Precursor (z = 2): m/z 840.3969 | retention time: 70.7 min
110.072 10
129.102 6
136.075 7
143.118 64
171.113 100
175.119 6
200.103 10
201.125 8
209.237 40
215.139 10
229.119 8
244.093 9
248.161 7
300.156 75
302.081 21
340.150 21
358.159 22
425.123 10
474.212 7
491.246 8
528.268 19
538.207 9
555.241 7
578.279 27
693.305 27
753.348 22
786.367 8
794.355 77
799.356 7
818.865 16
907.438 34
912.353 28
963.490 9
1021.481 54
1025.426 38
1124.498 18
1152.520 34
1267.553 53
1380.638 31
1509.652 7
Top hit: AVELDMNLTDSDQTK
Posterior probability: 0.99
Mods: none
Calculated monoisotopic mass: 1678.7720 Da
Mass error: +4.3 ppm
Peak identities:
* 248.161 = y2
* 491.246 = y4
* 578.279 = y5
* 693.305 = y6
* 794.355 = y7
* 907.438 = y8
* 1021.481 = y9
* 1152.520 = y10
* 1267.553 = y11
* 1380.638 = y12
* 171.113 = b2
* 300.156 = b3
* 528.268 = b5
* 129.102 = y1-H2O
* 143.118 = a2
* 201.125 = internal-VE-CO
* 215.139 = internal-LT
* 229.119 = internal-VE
* 244.093 = internal-DQ
* 340.150 = internal-ELD-H2O
* 358.159 = internal-ELD

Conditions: The biological source of the sample is Arabidopsis thaliana. The proteins had been digested by trypsin. How were the spectra acquired? On Q Exactive HF, using HCD.